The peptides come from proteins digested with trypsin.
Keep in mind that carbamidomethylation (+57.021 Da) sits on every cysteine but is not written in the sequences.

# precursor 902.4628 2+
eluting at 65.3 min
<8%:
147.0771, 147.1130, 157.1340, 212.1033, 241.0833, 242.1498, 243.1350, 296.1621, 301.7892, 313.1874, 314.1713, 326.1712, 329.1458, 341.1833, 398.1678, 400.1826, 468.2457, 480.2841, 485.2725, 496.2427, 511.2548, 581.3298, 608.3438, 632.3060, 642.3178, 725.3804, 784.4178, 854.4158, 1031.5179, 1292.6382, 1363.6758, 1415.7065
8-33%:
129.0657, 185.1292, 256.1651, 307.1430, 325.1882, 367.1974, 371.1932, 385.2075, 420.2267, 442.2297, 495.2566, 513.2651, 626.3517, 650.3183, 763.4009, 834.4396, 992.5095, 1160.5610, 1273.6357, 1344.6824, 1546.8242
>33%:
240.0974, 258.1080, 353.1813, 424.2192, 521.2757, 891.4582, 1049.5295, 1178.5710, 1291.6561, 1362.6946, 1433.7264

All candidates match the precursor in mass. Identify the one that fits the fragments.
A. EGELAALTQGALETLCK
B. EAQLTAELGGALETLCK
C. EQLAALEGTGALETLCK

EQLAALEGTGALETLCK (C).

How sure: 0.99
Identified fragments: 147.1130 is y1, 307.1430 is y2, 420.2267 is y3, 521.2757 is y4, 650.3183 is y5, 763.4009 is y6, 834.4396 is y7, 891.4582 is y8, 992.5095 is y9, 1049.5295 is y10, 1178.5710 is y11, 1291.6561 is y12, 1362.6946 is y13, 1433.7264 is y14, 1546.8242 is y15, 258.1080 is b2, 371.1932 is b3, 442.2297 is b4, 513.2651 is b5, 626.3517 is b6, 632.3060 is y5-H2O, 1031.5179 is y10-H2O, 1160.5610 is y11-H2O, 1273.6357 is y12-H2O, 1344.6824 is y13-H2O, 240.0974 is b2-H2O, 241.0833 is b2-NH3, 353.1813 is b3-H2O, 424.2192 is b4-H2O, 495.2566 is b5-H2O, 496.2427 is b5-NH3, 608.3438 is b6-H2O, 485.2725 is a5, 129.0657 is int(GA), 157.1340 is int(LA-CO), 185.1292 is int(LA), 242.1498 is int(QL), 243.1350 is int(LE), 256.1651 is int(LAA), 296.1621 is int(ALE-H2O), 313.1874 is int(QLA), 314.1713 is int(ALE), 385.2075 is int(AALE)